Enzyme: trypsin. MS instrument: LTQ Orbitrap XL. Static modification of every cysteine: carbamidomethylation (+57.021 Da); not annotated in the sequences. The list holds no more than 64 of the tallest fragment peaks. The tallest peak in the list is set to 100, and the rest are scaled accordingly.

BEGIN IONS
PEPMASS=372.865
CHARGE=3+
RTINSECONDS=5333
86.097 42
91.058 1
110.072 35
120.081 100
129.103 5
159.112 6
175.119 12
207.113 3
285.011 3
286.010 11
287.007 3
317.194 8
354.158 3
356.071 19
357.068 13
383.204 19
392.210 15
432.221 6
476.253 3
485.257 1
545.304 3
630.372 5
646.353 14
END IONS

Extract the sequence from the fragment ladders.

A neutral mass of 1115.573 Da follows from the precursor at m/z 372.865 with charge 3+.

y series | from C-terminus | start H2O + H+ (19.018):
y1 175.119: +156.101 = R
y3 317.194: +142.075 = a mass that would fit A + A
y4 432.221: +115.027 = D
y5 545.304: +113.083 = L/I
y6 646.353: +101.049 = T
Interval from the last y ion to the full peptide (MH+): 470.23 = an open gap

These singly charged ions give only part of the sequence: [470.23]TLD[142.075]R. I and L are not distinguished.

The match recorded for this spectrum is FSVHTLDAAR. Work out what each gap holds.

FSVH accounts for the 470.23 gap (calc. 470.228).
AA accounts for the 142.075 gap (calc. 142.074).
The peptide's calculated mass is 1115.572 Da.

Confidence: high
Peak annotations: [(86.097, "imm L/I"), (110.072, "imm H"), (120.081, "imm F"), (175.119, "y1"), (207.113, "a2"), (317.194, "y3"), (383.204, "y7-H2O(2+)"), (392.210, "y7(2+)"), (432.221, "y4"), (476.253, "y9-H2O(2+)"), (485.257, "y9(2+)"), (545.304, "y5"), (646.353, "y6")]